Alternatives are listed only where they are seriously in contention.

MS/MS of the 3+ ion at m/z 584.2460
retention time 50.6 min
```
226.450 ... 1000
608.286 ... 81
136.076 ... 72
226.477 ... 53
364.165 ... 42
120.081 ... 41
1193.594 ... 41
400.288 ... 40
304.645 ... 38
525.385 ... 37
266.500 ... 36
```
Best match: EGFYDLSSEDPFGC[Carbamidomethyl]K [0.60]; or anything else [0.40]
Fragment ions:
608.286,y5
136.076,immonium Y
364.165,y3
120.081,immonium F
304.645,y5^2+

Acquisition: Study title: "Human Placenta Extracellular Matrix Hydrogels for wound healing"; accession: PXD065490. The sample under study is from Homo sapiens. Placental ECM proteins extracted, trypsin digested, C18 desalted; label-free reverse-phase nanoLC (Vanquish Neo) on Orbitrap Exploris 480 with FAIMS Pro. Recorded for this sample: material: decellularized placental extracellular matrix. Proteolytic enzyme: trypsin. The measurements were made on Orbitrap Exploris 480.